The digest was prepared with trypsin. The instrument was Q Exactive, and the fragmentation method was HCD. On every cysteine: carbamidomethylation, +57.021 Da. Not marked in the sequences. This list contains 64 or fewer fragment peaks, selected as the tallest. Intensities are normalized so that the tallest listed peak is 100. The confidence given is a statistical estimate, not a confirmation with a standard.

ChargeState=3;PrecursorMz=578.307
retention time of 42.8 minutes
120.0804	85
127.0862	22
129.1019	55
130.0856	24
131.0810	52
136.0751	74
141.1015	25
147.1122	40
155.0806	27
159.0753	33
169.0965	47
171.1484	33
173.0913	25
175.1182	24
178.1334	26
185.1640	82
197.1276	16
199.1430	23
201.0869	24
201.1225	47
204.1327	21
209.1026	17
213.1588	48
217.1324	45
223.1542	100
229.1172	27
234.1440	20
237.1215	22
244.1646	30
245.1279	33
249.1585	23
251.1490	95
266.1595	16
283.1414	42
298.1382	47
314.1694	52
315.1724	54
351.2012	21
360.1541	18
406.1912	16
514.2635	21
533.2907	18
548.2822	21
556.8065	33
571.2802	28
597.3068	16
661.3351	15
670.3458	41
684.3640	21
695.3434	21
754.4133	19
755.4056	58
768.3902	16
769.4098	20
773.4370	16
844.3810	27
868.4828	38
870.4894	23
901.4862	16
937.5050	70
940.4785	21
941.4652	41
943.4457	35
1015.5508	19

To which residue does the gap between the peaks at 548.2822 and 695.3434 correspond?
The residue mass of phenylalanine (F) is 147.0684, which matches the gap of 147.0612.

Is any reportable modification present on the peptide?
No, nothing to report.

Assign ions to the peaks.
[(147.1122, "y1"), (533.2907, "y5"), (670.3458, "y6"), (769.4098, "y7"), (937.5050, "y9"), (251.1490, "b2"), (548.2822, "b5"), (695.3434, "b6"), (129.1019, "y1-H2O"), (130.0856, "y1-NH3"), (223.1542, "a2"), (298.1382, "internal PAE"), (120.0804, "imm F")]

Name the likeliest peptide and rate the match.
HLPAEFTPAVHASLDK (firm)